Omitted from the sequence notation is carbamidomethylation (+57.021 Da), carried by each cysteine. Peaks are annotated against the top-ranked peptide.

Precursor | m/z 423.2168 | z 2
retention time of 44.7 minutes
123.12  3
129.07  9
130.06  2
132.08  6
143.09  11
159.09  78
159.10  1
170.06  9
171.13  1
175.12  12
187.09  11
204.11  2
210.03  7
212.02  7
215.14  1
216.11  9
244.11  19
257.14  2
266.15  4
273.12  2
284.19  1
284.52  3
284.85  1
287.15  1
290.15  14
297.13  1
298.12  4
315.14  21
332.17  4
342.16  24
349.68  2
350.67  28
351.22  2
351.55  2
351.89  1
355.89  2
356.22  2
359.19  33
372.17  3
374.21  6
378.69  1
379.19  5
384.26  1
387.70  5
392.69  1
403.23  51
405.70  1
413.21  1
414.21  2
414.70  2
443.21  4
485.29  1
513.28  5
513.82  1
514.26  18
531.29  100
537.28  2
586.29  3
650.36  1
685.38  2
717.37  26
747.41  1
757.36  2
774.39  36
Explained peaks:
b2	129.07
W immonium	159.09
y1	175.12
internal GW-CO	216.11
internal GW	244.11
y4-H2O 2+	257.14
y4 2+	266.15
y2-NH3	273.12
a3	287.15
y2	290.15
b3-H2O	297.13
b3	315.14
y5-NH3 2+	350.67
y5 2+	359.19
internal GWQ	372.17
y6-H2O 2+	378.69
y6-NH3 2+	379.19
y6 2+	387.70
y3	403.23
prec-H2O 2+	414.21
prec-NH3 2+	414.70
b4	443.21
y4-H2O	513.28
y4-NH3	514.26
y4	531.29
y5	717.37
y6-NH3	757.36
y6	774.39
Shortlist:
1. AGWQLDR (confident, 99%)
PTMs: none
Molecular formula: C37H56N12O11
Calculated mass: 844.4192 Da
Cleavages seen: 6 of 6
From protein: Pre-mRNA-splicing factor cwf24 (cwf24, Q9P6R8)
Species: Schizosaccharomyces pombe
Order taken from the database: none

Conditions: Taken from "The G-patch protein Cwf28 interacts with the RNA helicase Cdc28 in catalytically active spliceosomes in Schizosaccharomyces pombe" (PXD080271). The analysed material came from Schizosaccharomyces pombe. Sample details: strain: h- cwf28-TAP::KanMX4; genotype: Cwf28 C-terminally TAP-tagged; material: tandem affinity purification eluate from cells; treatment: bait: Cwf28-TAP; medium: YE + 5S, 32 °C; extract: tandem affinity purification, tryptic digest. Digestion of the proteins employed trypsin. How were the spectra acquired? On LTQ Orbitrap Elite, using HCD.